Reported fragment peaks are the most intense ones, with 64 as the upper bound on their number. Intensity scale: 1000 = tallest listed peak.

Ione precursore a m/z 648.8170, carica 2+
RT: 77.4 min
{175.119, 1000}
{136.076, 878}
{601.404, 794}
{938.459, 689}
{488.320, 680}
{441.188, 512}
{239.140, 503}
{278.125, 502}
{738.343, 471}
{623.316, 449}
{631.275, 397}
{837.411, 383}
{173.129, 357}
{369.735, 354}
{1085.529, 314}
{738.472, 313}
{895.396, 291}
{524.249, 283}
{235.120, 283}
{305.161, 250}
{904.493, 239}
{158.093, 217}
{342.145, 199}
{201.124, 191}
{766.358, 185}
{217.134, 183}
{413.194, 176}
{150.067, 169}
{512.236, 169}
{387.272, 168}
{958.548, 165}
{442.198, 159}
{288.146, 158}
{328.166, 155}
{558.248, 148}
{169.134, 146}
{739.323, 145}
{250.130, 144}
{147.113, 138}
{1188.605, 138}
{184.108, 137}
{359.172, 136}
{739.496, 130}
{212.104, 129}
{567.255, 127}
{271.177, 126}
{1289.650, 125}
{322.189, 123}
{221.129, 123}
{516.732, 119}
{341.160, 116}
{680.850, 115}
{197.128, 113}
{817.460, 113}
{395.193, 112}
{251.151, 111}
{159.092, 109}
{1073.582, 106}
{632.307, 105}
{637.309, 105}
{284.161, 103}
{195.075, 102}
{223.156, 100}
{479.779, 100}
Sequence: NPFTVDVGYER (prob. 99%)
PTMs: none | Formula: C58H85N15O19 | Calculated mass: 1295.6146 Da | Explained intensity: 35% | Bond coverage: 7 of 10 | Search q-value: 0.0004 | Protein match: Actin-related protein 3 (A0A8R1WLE4) | Protein positions: 265-275 | Organism: Bombyx mori | Residues whose order the peaks leave open: N1-P2, G8-E10
What each peak is:
{175.119, 1000} (y1)
{136.076, 878} (Imm-Y)
{601.404, 794} (?)
{938.459, 689} (y8)
{488.320, 680} (?)
{441.188, 512} (?)
{239.140, 503} (?)
{278.125, 502} (?)
{738.343, 471} (y6)
{623.316, 449} (y5)
{631.275, 397} (?)
{837.411, 383} (y7)
{173.129, 357} (?)
{369.735, 354} (?)
{1085.529, 314} (y9)
{738.472, 313} (?)
{895.396, 291} (?)
{524.249, 283} (y4)
{235.120, 283} (?)
{305.161, 250} (?)
{904.493, 239} (?)
{158.093, 217} (y1-NH3)
{342.145, 199} (b3-NH3)
{201.124, 191} (?)
{766.358, 185} (?)
{217.134, 183} (?)
{413.194, 176} (?)
{150.067, 169} (?)
{512.236, 169} (?)
{387.272, 168} (?)
{958.548, 165} (?)
{442.198, 159} (?)
{288.146, 158} (?)
{328.166, 155} (?)
{558.248, 148} (?)
{169.134, 146} (?)
{739.323, 145} (?)
{250.130, 144} (?)
{147.113, 138} (?)
{1188.605, 138} (?)
{184.108, 137} (a2)
{359.172, 136} (b3)
{739.496, 130} (?)
{212.104, 129} (b2)
{567.255, 127} (?)
{271.177, 126} (?)
{1289.650, 125} (?)
{322.189, 123} (?)
{221.129, 123} (?)
{516.732, 119} (?)
{341.160, 116} (b3-H2O)
{680.850, 115} (?)
{197.128, 113} (?)
{817.460, 113} (?)
{395.193, 112} (?)
{251.151, 111} (?)
{159.092, 109} (?)
{1073.582, 106} (?)
{632.307, 105} (?)
{637.309, 105} (?)
{284.161, 103} (?)
{195.075, 102} (b2-NH3)
{223.156, 100} (?)
{479.779, 100} (?)

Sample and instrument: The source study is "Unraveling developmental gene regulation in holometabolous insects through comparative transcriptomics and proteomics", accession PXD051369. Source species: Bombyx mori. Sample conditions: material: whole animal; time: egg, freshly laid (white); stage: egg. Protease: trypsin. For these measurements the instrument was Orbitrap Exploris 480 and fragmentation was done by HCD.